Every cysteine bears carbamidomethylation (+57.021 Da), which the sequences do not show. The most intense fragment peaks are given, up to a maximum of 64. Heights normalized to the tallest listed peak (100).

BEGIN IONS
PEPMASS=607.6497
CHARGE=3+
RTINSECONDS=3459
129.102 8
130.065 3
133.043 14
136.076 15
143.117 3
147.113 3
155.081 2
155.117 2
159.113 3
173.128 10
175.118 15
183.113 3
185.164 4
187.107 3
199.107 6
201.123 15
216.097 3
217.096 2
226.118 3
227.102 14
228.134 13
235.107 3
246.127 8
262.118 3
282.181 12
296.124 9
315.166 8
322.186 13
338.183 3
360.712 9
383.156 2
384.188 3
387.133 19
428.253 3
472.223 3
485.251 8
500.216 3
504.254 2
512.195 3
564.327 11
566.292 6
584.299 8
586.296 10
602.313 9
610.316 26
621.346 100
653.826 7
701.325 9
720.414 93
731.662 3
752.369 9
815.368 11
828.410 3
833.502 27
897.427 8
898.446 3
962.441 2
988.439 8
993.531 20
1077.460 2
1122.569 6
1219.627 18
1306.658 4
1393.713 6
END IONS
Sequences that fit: {"LSVQSSPECIVGK(gg)FR": "99%"}
Modified residues: a diglycine remnant of ubiquitin on K13
Formula: C78H129N23O25S
Mass error: +1.2 ppm
Matched intensity: 77%
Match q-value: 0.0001
Source protein: Coagulation factor XIII A chain (F13a1, Q8BH61)
Residues: 145-159
Neutral mass: 1819.927 Da
Fragment annotation:
  133.04 immonium C(cam)
  159.11 SV-CO internal
  173.13 a2
  175.12 y1
  183.11 b2-H2O
  187.11 SV internal
  199.11 PE-CO internal
  201.12 b2
  216.10 QS internal
  227.10 PE internal
  228.13 VQ internal
  282.18 b3-H2O
  315.17 SVQ internal
  322.19 y2
  360.71 y5^2
  387.13 PEC internal
  428.25 b4
  500.22 PECI internal
  564.33 y3
  584.30 b6-H2O
  602.31 b6
  610.32 y9^2
  621.35 y4
  653.83 y10^2
  720.41 y5
  752.37 y12-H2O^2
  828.41 b8
  833.50 y6
  988.44 b9
  993.53 y7
  1122.57 y8
  1219.63 y9
  1306.66 y10

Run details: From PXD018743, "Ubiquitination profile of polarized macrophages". The sample was prepared from Mus musculus. Recorded for this sample: material: macrophages; treatment: interleukin-4; extract: K-ε-GG ubiquitin remnant peptide enrichment. Enzyme used for proteolysis: trypsin. Instrument: Q Exactive, HCD.